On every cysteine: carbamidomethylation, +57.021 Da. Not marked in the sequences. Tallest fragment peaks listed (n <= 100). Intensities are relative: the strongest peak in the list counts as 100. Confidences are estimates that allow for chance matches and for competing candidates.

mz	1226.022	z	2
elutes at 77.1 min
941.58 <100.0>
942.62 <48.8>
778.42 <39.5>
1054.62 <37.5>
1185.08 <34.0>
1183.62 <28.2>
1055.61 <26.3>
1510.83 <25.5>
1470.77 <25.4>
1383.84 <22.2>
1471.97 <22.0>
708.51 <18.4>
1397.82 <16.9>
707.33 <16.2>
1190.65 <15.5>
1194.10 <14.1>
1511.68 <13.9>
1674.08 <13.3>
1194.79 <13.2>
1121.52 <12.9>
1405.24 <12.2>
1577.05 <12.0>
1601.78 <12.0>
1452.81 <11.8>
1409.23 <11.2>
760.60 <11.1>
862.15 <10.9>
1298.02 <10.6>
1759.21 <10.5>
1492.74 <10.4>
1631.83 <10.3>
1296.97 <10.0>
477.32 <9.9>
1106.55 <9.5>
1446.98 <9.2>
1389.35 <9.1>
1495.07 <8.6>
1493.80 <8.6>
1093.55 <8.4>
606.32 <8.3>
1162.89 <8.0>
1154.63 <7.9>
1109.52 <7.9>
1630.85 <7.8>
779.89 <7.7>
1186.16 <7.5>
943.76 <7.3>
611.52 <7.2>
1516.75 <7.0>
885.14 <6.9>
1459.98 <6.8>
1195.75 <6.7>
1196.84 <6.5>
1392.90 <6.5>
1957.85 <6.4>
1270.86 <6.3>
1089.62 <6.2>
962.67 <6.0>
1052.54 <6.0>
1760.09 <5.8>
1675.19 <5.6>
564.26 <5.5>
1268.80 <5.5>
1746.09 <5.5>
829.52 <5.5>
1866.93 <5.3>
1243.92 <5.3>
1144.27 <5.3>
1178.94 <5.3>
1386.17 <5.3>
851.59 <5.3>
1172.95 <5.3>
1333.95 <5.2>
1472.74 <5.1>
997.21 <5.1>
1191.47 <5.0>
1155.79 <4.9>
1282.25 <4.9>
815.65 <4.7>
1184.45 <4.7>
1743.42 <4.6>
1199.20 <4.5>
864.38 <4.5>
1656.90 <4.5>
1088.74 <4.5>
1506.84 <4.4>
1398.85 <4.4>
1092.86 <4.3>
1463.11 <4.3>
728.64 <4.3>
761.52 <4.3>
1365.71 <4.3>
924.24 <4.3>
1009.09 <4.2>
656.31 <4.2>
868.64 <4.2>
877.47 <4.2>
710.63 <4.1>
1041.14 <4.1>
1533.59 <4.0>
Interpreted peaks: 477.32 y4 | 606.32 y5 +E | 707.33 y6 +T | 778.42 y7 +A | 941.58 y8 +Y | 1054.62 y9 +I | 1183.62 y10 +E | 1296.97 y11 +L | 1383.84 y12 +S | 1470.77 y13 +S | 1630.85 y14 +C | 997.21 y17 2+ +SM[+15.9949]Q | 1268.80 b11 | 1397.82 b12 +E | 1510.83 b13 +I | 1674.08 b14 +Y | 760.60 y7-H2O | 1365.71 y12-H2O | 1452.81 y13-H2O | 1492.74 b13-H2O | 1656.90 b14-NH3 | 1957.85 b17-NH3 | 942.62 y8 13C | 1055.61 y9 13C | 1184.45 y10 13C | 1398.85 b12 13C | 1511.68 b13 13C | 1675.19 b14 13C
Top hit: ITDESM[+15.9949]QCSSLEIYATECAAR (confident)
Modifications: oxidation on M6 | Calculated mass: 2450.0400 Da | Explained intensity: 49% | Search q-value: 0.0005 | Source protein: Mucin-5AC (A0A8V1A049) | Location: 439-459 | Species: Gallus gallus | Precursor neutral mass: 2450.029 Da | Residues whose order the peaks leave open: I1-E4, S5-Q7, C18-R21

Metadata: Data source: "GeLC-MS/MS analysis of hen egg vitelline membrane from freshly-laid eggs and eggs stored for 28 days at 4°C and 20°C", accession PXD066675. Sample organism: Gallus gallus. The study asks how the proteome of the hen egg vitelline membrane changes during 28 days of egg storage at 4 °C and at 20 °C. Membranes from freshly laid eggs and from stored eggs were pooled (six pools of four eggs per condition) and analysed by label-free GeLC-MS/MS in technical triplicate. Sample conditions: strain: Lohmann Tradition laying hens; material: egg vitelline membrane; time: 0 days (freshly laid); treatment: none (freshly laid). Proteins were subjected to digestion with trypsin. The instrument was LTQ Orbitrap Velos. Fragment masses are of low resolution, good to about 0.5 m/z.